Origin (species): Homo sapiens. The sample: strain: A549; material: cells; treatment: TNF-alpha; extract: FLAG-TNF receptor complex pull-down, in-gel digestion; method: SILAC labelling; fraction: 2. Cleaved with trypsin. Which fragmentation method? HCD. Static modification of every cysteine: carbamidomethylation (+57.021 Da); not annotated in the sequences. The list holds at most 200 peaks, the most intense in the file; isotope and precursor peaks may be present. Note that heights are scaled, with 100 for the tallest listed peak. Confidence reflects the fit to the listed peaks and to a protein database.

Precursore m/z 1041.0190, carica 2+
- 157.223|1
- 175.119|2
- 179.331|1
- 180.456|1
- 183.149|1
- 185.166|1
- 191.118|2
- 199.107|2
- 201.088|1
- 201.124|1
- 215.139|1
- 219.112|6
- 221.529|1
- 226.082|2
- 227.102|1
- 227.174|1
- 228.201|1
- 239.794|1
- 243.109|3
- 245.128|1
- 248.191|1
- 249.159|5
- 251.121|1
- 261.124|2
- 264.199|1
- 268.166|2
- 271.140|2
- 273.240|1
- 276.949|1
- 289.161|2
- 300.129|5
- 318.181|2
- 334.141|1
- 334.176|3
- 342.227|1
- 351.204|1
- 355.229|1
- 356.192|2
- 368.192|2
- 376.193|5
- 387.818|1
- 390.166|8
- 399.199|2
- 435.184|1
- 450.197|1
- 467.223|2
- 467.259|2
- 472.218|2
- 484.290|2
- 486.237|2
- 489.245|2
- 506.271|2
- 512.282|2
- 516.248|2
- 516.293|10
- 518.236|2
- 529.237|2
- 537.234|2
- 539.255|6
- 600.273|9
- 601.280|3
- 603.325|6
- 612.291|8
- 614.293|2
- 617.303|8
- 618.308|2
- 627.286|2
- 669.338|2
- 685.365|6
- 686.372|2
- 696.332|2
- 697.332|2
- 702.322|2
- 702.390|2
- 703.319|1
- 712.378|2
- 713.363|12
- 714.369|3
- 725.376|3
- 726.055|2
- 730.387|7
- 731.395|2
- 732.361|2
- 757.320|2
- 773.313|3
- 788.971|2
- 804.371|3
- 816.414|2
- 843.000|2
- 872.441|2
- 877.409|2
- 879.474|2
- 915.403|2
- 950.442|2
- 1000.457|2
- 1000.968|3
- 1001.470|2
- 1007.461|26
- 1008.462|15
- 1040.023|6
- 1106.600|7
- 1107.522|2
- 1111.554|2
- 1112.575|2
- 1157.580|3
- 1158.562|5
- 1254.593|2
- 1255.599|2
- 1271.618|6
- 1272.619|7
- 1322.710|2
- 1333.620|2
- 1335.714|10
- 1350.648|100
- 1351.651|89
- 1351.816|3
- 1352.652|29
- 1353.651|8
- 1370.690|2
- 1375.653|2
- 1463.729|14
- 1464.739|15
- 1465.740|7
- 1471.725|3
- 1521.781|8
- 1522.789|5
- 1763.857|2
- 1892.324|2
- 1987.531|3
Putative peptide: AFVGNQLPFVGFTYYSNR at M+1 (prob. 0.90)
Modifications: none
Calculated monoisotopic mass: 2079.0214 Da
Bonds covered: 12 of 17
Protein: Rho-associated protein kinase 1 (ROCK1, Q13464)
Protein's organism: Homo sapiens
Neutral mass: 2080.023 Da (M+1 peak)
Order not fixed by the main ion series: A1-F2, G4-N5, P8-V10, F12-T13
Assignments: [(175.119, "y1"), (191.118, "a2"), (219.112, "b2"), (243.109, "int. NQ"), (245.128, "int. PF"), (271.140, "int. VGN"), (289.161, "y2"), (300.129, "int. GNQ"), (318.181, "b3"), (356.192, "int. NQL"), (376.193, "y3"), (399.199, "int. VGNQ"), (472.218, "b5-NH3"), (489.245, "b5"), (539.255, "y4"), (600.273, "b6-NH3"), (601.280, "b6-NH3 isotope"), (617.303, "b6"), (618.308, "b6 isotope"), (702.322, "y5"), (702.390, "a7"), (703.319, "y5 isotope"), (712.378, "b7-H2O"), (713.363, "b7-NH3"), (714.369, "b7-NH3 isotope"), (730.387, "b7"), (731.395, "b7 isotope"), (950.442, "y7"), (1007.461, "y8"), (1008.462, "y8 isotope"), (1333.620, "y11-NH3"), (1350.648, "y11"), (1351.651, "y11 isotope"), (1352.652, "y11 2nd isotope"), (1353.651, "y11 3rd isotope"), (1463.729, "y12"), (1464.739, "y12 isotope"), (1465.740, "y12 2nd isotope")]